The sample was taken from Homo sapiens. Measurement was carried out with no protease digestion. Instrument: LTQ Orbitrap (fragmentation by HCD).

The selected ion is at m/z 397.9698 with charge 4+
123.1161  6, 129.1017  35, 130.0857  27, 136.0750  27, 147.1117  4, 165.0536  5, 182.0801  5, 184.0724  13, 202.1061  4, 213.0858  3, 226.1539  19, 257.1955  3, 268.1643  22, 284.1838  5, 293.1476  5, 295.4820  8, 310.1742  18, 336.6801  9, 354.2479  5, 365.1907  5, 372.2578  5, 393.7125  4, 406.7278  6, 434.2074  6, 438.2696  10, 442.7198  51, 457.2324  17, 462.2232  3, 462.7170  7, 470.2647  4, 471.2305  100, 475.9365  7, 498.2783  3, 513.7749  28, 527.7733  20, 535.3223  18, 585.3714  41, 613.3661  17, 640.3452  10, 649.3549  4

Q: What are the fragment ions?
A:
182.08 y1 +Y
310.17 y2 +K
438.27 y3 +K
535.32 y4 +P
268.16 y4++
213.09 b2 +PD
336.68 b5++ +RFR
442.72 b7++ +PD
295.48 b7+++
471.23 b8++ +G
527.77 b9++ +L
640.35 b11++ +PK
293.15 y2-NH3
434.21 b7-NH3++
462.22 b8-H2O++
462.72 b8-NH3++
393.71 parent-NH3++++
226.15 PK internal
257.20 KK internal
354.25 PKK internal
136.08 Y immonium

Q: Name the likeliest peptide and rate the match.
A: PDRFRPDGLPKKY (high)

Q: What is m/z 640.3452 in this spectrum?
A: The signal at m/z 640.3452 is annotated b11++: the first 11 residues (PDRFRPDGLPK), charge 2+.

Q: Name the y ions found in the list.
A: y1, y2, y3 and y4.

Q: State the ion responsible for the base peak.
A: That peak, m/z 471.2305, is b8++: the first 8 residues (PDRFRPDG), charge 2+.